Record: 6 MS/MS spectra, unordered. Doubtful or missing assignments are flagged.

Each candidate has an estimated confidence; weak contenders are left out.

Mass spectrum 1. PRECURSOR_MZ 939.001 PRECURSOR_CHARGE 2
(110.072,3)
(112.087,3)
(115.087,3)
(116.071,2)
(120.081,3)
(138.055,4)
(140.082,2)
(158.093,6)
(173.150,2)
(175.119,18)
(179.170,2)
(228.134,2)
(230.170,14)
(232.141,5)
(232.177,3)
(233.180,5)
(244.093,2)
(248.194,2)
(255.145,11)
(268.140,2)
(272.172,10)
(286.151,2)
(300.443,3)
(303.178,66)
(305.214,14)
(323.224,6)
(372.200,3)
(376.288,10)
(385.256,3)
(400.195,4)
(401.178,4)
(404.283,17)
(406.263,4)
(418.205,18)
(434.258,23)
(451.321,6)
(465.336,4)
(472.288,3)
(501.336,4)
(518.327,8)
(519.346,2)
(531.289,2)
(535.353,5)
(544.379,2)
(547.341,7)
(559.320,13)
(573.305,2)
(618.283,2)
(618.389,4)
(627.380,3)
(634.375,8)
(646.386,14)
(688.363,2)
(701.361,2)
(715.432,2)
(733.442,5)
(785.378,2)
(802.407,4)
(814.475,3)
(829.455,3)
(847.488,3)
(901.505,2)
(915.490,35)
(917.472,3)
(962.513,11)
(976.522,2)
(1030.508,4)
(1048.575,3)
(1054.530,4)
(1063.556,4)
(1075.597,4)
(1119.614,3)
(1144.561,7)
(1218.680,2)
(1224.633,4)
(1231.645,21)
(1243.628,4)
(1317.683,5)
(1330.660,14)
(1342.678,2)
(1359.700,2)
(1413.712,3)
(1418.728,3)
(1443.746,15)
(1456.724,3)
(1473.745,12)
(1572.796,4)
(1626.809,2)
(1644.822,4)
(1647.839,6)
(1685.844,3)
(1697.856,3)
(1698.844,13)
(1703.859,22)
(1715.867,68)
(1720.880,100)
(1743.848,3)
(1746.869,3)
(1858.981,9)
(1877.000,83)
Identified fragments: immonium R-NH3 at 112.087, y1-NH3 at 158.093, y1 at 175.119, y2-NH3 at 255.145, y2 at 272.172, intact tag at 305.214, y3 at 385.256, a1 at 406.263, b1 at 434.258, y4 at 472.288, a2 at 519.346, b2 at 547.341, y5 at 559.320, b3 at 634.375, y6 at 688.363, b4-H2O at 715.432, b4 at 733.442, y7-NH3 at 785.378, y7 at 802.407, b5 at 847.488, y8 at 915.490, b6 at 962.513, y9 at 1030.508, b7 at 1075.597, y10 at 1144.561, y11 at 1243.628, y12 at 1330.660, y13 at 1443.746, b13-NH3 at 1685.844, p at 1877.000
Top candidate: (+304.21)-EISVNDLNESSIPR 99%
Elemental formula: C73[13C]7H134N20[15N]2O29; Cleavages seen: 13 of 13

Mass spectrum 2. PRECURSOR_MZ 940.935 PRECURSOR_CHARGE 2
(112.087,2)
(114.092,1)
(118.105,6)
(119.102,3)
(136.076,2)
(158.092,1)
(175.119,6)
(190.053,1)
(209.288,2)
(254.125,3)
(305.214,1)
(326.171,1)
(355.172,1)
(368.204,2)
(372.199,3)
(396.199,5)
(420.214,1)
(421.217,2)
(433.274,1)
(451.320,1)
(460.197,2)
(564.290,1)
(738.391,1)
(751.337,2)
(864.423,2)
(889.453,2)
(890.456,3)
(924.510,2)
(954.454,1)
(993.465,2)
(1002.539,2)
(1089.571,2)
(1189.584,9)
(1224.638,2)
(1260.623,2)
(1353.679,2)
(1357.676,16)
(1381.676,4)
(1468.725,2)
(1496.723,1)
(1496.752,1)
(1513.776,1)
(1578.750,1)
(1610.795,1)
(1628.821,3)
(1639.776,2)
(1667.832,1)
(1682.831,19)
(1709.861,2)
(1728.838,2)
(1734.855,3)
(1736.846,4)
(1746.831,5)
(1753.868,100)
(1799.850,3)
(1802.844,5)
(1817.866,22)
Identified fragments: immonium R-NH3 at 112.087, immonium Y at 136.076, y1-NH3 at 158.092, y1 at 175.119, b1 at 190.053, y3-CH4SO at 372.199, b3-CH4SO at 396.199, b3 at 460.197, b5-CH4SO at 564.290, y6-CH4SO at 751.337, y7-CH4SO at 864.423, b8-CH4SO at 889.453, y8-CH4SO at 993.465, b9-CH4SO at 1002.539, b10-CH4SO at 1089.571, y10-CH4SO at 1189.584, y11-CH4SO at 1260.623, y12-CH4SO at 1357.676, b12-CH4SO at 1381.676, y13-CH4SO at 1513.776
Top candidate: (+42.01)-M(+15.99)NRPAPVEISYENM(+15.99)R 60%

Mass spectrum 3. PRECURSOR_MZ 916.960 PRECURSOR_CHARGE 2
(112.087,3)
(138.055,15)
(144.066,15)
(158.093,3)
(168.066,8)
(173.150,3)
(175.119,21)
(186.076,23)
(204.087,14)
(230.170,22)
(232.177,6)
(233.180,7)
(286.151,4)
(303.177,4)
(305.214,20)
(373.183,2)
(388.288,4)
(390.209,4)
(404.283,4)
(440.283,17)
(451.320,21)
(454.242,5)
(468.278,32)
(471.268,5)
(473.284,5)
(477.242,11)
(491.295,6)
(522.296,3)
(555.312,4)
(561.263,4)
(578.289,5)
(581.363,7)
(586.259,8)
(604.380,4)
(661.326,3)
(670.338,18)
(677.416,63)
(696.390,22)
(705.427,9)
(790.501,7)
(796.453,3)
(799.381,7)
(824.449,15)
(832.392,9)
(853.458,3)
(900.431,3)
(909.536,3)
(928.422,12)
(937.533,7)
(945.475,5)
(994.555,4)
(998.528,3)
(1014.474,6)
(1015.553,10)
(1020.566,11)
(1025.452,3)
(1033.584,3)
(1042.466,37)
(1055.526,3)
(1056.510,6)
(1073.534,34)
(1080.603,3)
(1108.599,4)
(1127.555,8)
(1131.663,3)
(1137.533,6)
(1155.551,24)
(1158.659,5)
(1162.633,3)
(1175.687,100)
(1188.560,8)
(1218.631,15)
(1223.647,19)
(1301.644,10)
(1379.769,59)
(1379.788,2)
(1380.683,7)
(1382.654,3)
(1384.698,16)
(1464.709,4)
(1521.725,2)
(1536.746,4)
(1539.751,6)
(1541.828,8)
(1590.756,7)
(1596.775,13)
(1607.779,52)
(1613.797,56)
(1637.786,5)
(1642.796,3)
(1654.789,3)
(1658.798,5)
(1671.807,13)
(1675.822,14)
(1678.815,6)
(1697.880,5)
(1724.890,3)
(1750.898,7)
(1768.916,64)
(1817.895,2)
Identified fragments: immonium R-NH3 at 112.087, y1-NH3 at 158.093, y1 at 175.119, y2-NH3 at 286.151, y2 at 303.177, intact tag at 305.214, y3-NH3 at 373.183, y3 at 390.209, a1 at 440.283, b1 at 468.278, y4 at 477.242, y5-NH3 at 561.263, y5 at 578.289, b2 at 581.363, y6-CH4SO at 661.326, b3 at 696.390, a4 at 796.453, b4 at 824.449, y8-CH4SO at 832.392, a5 at 909.536, b5 at 937.533, y9-CH4SO at 945.475, b6 at 994.555, y10-CH4SO at 1073.534, a7 at 1080.603, b7 at 1108.599, y10 at 1137.533, y11-CH4SO at 1188.560, y12-CH4SO at 1301.644, b12 at 1658.798
Top candidate: (+304.21)-YLDQIGNM(+15.99)TSSQR 90%
Elemental formula: C70[13C]7H126N20[15N]2O27S; Cleavages seen: 12 of 12

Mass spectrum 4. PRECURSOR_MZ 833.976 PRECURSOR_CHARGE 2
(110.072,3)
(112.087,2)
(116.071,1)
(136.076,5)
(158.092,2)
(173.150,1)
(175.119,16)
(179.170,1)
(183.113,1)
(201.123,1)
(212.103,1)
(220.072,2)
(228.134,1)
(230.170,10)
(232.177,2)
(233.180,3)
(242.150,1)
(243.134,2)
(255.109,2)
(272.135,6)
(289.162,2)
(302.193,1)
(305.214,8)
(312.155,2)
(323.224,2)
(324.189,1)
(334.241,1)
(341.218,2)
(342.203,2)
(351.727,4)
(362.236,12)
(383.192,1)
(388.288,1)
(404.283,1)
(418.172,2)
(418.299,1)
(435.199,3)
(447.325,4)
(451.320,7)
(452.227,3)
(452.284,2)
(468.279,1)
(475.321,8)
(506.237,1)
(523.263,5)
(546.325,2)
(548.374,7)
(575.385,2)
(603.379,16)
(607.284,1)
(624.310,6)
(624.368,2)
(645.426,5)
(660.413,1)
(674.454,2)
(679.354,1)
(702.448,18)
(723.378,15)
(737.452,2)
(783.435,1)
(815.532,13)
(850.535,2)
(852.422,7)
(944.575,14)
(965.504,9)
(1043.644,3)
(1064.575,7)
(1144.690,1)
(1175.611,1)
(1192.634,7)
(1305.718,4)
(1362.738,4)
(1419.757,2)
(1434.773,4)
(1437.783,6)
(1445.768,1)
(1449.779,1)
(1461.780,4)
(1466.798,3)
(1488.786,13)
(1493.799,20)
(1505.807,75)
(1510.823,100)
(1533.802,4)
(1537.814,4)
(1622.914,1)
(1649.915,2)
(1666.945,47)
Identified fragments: immonium R-NH3 at 112.087, immonium Y at 136.076, y1-NH3 at 158.092, y1 at 175.119, y2-NH3 at 272.135, y2 at 289.162, intact tag at 305.214, a1 at 334.241, internal LQV at 341.218, internal VIE at 342.203, b1 at 362.236, y3-NH3 at 435.199, a2 at 447.325, y3 at 452.227, b2 at 475.321, y4-NH3 at 506.237, y4 at 523.263, a3 at 575.385, b3 at 603.379, y5-NH3 at 607.284, y5 at 624.310, a4 at 674.454, b4 at 702.448, y6 at 723.378, b5 at 815.532, y7 at 852.422, b6 at 944.575, y8 at 965.504, b7 at 1043.644, y9 at 1064.575, b8 at 1144.690, y10-NH3 at 1175.611, y10 at 1192.634, y11 at 1305.718, p at 1666.945
Top candidate: (+304.21)-GLQVIEVTAYNR 99%
Elemental formula: C68[13C]7H124N18[15N]2O22; Cleavages seen: 11 of 11

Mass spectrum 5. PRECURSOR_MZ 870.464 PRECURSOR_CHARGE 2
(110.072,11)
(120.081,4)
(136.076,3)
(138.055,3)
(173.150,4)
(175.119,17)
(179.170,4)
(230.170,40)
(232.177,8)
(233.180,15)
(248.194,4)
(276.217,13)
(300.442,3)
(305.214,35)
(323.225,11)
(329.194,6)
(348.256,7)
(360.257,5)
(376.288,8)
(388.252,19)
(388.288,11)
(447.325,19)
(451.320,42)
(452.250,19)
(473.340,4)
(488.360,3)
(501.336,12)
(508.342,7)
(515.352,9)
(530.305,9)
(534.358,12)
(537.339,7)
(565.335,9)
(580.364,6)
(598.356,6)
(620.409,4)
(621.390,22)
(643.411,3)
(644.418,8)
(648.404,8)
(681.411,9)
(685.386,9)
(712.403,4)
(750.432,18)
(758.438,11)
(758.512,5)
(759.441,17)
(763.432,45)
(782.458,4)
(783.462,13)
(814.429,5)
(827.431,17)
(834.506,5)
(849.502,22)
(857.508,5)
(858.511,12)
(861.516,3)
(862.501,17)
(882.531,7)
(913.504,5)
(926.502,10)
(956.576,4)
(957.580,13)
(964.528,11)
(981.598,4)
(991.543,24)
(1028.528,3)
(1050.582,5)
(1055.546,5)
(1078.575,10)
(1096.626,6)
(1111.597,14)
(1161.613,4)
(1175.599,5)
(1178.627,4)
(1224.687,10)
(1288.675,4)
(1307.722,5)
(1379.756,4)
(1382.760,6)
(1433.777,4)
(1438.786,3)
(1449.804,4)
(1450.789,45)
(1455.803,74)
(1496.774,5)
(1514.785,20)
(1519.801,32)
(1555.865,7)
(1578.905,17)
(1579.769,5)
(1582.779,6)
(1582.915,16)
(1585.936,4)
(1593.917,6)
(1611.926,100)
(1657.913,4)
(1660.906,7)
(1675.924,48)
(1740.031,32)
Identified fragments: immonium F at 120.081, intact tag at 305.214, y1 at 451.320, b1 at 452.250, b2-CH4SO at 501.336, y2-CH4SO at 534.358, a2 at 537.339, b2 at 565.335, y2 at 598.356, y3-CH4SO at 621.390, b3-CH4SO at 648.404, y3 at 685.386, b3 at 712.403, y4-CH4SO at 750.432, b4-CH4SO at 763.432, y4 at 814.429, b4 at 827.431, y5-CH4SO at 849.502, b5-CH4SO at 862.501, y5 at 913.504, b5 at 926.502, y6-CH4SO at 964.528, b6-CH4SO at 991.543, y6 at 1028.528, b6 at 1055.546, b7-CH4SO at 1078.575, y7-CH4SO at 1111.597, y7 at 1175.599, y8-CH4SO at 1224.687, y8 at 1288.675
Top candidate: (+304.21)-M(+15.99)IFDVESM(+15.99)K(+304.21) 90%
Elemental formula: C64[13C]14H128N12[15N]4O23S2; Cleavages seen: 8 of 8

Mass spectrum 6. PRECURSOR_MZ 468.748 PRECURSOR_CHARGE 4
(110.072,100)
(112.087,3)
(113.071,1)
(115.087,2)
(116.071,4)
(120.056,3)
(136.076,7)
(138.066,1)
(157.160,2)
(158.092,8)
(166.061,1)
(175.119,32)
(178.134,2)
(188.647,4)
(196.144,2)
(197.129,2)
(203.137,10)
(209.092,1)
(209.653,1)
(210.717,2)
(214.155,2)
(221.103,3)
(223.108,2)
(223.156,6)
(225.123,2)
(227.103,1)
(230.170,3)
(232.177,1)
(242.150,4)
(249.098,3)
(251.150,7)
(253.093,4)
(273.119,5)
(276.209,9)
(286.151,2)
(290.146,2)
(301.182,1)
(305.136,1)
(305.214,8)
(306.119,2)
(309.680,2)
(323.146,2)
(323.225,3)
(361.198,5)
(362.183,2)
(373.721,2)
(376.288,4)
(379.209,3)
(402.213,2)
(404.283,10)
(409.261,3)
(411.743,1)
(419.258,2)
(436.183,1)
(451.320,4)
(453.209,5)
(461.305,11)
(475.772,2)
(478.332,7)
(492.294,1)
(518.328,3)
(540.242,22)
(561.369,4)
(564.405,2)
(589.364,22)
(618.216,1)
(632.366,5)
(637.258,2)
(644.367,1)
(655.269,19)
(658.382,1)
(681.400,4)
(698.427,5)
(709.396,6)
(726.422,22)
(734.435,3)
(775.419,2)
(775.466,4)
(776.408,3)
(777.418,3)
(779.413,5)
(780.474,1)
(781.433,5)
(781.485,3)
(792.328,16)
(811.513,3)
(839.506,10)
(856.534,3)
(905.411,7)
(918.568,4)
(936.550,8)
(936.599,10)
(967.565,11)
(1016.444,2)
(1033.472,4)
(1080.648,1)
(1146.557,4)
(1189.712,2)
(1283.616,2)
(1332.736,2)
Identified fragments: immonium H at 110.072, immonium R-NH3 at 112.087, immonium Y at 136.076, y1-NH3 at 158.092, y1 at 175.119, internal LQ-CO at 214.155, internal HL-CO at 223.156, internal LQ at 242.150, internal HL at 251.150, internal HD at 253.093, y2-NH3 at 273.119, y2 at 290.146, intact tag at 305.214, internal GQH at 323.146, a1 at 376.288, internal QHL at 379.209, b1 at 404.283, b5-NH3²⁺ at 411.743, y3-NH3 at 436.183, y3 at 453.209, b2 at 461.305, b6-NH3²⁺ at 475.772, internal HLQL at 492.294, y4 at 540.242, a3 at 561.369, b3 at 589.364, y5-H2O at 637.258, y5 at 655.269, a4 at 698.427, b4-NH3 at 709.396, b4 at 726.422, y6 at 792.328, a5 at 811.513, b5 at 839.506, y7 at 905.411, b6 at 967.565, y8-NH3 at 1016.444, y8 at 1033.472, b7 at 1080.648, y9 at 1146.557, y10 at 1283.616, b9 at 1332.736
Top candidate: (+304.21)-VGQHLQLHDSYDR 99%
Elemental formula: C75[13C]7H127N23[15N]2O25; Cleavages seen: 12 of 12

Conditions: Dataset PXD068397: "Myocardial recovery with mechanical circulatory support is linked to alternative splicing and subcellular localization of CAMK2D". Derived from Homo sapiens. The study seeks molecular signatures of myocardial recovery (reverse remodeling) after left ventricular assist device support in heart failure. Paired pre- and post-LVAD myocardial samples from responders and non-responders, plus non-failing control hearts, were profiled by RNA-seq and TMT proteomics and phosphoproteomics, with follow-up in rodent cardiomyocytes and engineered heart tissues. Proteolysis: trypsin. Data were collected on Q Exactive HF-X. Charge deconvolution was applied to those fragments whose charge was readable.